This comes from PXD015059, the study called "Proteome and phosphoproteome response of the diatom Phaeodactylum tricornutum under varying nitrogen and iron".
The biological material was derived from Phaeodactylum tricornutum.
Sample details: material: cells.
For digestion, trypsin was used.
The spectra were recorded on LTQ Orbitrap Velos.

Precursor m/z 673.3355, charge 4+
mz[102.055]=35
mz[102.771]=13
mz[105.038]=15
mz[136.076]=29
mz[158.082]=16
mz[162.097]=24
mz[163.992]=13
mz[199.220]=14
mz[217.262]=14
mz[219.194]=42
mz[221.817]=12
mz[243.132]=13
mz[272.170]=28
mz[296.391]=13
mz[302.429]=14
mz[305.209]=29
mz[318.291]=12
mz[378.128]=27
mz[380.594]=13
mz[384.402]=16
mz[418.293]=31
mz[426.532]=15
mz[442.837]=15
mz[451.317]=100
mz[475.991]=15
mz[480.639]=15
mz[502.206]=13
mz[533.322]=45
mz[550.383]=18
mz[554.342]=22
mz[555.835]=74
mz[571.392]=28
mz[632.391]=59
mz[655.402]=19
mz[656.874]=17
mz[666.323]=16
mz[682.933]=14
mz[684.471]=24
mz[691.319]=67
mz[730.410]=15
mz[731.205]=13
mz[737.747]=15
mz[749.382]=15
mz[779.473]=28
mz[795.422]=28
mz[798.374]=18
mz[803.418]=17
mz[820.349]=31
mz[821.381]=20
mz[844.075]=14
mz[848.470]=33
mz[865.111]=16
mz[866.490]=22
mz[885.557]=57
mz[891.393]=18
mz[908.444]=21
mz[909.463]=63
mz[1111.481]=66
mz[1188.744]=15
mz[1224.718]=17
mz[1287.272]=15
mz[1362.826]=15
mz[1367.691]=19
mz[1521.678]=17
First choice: [+304.2054]-IDVFSIDTGDIVGSFETCNTPR - 0.90
Modified residues: an iTRAQ 8-plex tag on the N-terminus
Elemental formula: C110[13C]7H184N29[15N]O40S
Calculated mass: 2689.3212 Da
Explained intensity: 31%
From protein: Iron starvation induced protein (ISIP1, B7GA90)
Protein's organism: Phaeodactylum tricornutum
Peaks accounted for: y6 = 691.319 | y10 = 1111.481 | b3 = 632.391 | b2 = 533.322 | imm E = 102.055 | b5-H2O = 848.470 | b1 = 418.293 | y7 = 820.349 | cleaved tag = 305.209 | b4 = 779.473 | y2 = 272.170 | b5 = 866.490 | b10 = 1367.691